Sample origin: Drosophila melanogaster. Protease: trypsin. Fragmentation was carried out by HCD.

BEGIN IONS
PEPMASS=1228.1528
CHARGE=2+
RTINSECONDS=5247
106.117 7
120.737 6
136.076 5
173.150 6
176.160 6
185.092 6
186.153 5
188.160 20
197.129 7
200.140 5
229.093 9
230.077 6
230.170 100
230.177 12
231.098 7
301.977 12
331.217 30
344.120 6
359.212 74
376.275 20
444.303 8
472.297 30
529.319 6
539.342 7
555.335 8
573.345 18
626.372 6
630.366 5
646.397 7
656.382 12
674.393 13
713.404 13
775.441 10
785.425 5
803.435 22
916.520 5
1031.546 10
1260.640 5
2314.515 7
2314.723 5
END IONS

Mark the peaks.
{"376.275": "y1 +K(tmt)", "539.342": "y2 +Y", "626.372": "y3 +S", "713.404": "y4 +S", "359.212": "b1 +(tmt)-E", "472.297": "b2 +L", "573.345": "b3 +T", "674.393": "b4 +T", "803.435": "b5 +E", "916.520": "b6 +I", "1031.546": "b7 +D", "555.335": "b3-H2O", "656.382": "b4-H2O", "785.425": "b5-H2O", "331.217": "a1", "444.303": "a2", "646.397": "a4", "775.441": "a5", "229.093": "int. NN", "230.077": "int. DN", "231.098": "int. TE", "344.120": "int. DNN", "136.076": "immonium Y", "230.170": "cleaved tag"}

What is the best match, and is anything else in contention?
(tmt)-ELTTEIDNNIEQISSYK(tmt)
Estimated probability: 99%

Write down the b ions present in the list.
b1, b2, b3, b4, b5, b6 and b7.

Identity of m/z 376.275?
It is y1 at m/z 376.275: the last residue (K), charge 1+.

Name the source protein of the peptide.
Keratin, type I cytoskeletal 10 (KRT10, P13645, Homo sapiens), residues 346 to 362.